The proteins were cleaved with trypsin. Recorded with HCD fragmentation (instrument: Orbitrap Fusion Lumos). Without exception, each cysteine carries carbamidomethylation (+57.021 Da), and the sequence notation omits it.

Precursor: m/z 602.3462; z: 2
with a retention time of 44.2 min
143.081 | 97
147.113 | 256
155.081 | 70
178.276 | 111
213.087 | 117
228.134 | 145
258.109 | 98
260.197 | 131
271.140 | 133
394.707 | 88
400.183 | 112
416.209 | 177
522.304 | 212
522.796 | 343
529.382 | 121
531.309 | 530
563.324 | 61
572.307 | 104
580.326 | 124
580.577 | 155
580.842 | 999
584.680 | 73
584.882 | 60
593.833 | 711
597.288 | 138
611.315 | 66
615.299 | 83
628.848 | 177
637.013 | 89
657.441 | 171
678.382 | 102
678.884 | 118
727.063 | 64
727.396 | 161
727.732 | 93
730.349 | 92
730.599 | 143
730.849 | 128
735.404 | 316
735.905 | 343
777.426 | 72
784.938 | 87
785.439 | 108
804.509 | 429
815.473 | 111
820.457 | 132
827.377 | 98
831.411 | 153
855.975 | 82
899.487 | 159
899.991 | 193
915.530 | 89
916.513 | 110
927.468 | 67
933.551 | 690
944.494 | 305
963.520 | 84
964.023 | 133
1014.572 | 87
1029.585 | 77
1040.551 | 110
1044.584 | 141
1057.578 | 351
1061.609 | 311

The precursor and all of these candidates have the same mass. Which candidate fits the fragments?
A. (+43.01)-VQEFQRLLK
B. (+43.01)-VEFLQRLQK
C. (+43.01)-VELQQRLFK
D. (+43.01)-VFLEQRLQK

A.

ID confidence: 85%
Interpreted peaks:
143.08  b1
147.11  y1
258.11  int(QE)
260.20  y2
271.14  b2
400.18  b3
416.21  b6^2
522.30  y8-18^2
522.80  y8-17^2
529.38  y4
531.31  y8^2
593.83  precursor-17^2
657.44  y5
804.51  y6
831.41  b6
927.47  b7-17
933.55  y7
944.49  b7
1029.59  a8
1040.55  b8-17
1044.58  y8-17
1057.58  b8
1061.61  y8